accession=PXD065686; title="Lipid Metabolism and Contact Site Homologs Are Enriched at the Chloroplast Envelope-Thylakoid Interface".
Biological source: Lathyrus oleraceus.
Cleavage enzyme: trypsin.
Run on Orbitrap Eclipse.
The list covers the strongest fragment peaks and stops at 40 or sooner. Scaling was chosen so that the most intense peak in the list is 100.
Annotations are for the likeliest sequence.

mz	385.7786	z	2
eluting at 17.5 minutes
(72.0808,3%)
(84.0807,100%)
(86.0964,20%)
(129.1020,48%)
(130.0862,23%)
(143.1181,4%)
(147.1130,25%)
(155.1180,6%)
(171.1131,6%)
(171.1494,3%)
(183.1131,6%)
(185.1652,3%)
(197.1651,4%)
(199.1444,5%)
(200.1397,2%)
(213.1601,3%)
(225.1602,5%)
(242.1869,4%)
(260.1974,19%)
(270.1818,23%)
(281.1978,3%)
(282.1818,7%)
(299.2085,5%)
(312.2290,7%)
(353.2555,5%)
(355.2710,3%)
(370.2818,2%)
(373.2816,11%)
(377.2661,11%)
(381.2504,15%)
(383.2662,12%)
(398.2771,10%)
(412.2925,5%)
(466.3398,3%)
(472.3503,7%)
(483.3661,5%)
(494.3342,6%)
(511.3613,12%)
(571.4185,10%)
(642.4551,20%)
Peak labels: 147.11 -> y1 +K, 260.20 -> y2 +L, 373.28 -> y3 +I, 472.35 -> y4 +V, 571.42 -> y5 +V, 642.46 -> y6 +A, 200.14 -> b2 +KA, 299.21 -> b3 +V, 398.28 -> b4 +V, 511.36 -> b5 +I, 129.10 -> y1-H2O, 130.09 -> y1-NH3, 242.19 -> y2-H2O, 355.27 -> y3-H2O, 183.11 -> b2-NH3, 281.20 -> b3-H2O, 282.18 -> b3-NH3, 381.25 -> b4-NH3, 494.33 -> b5-NH3, 370.28 -> a4, 483.37 -> a5, 377.27 -> p-NH3²⁺, 143.12 -> internal AV-CO, 171.11 -> internal AV, 171.15 -> internal VV-CO, 185.17 -> internal VI-CO, 199.14 -> internal VV, 213.16 -> internal VI, 270.18 -> internal AVV, 312.23 -> internal VVI, 383.27 -> internal AVVI, 72.08 -> V immonium, 84.08 -> K-NH3 immonium, 86.10 -> L/I immonium
Sequence: KAVVILK 0.99
Theoretical neutral mass: 769.5426 Da
Mass error: +0.1 ppm
Intensity explained: 94%
Backbone bonds with an ion: 6 of 6
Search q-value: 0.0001
Observed mass: 769.543 Da
Residues whose order the peaks leave open: none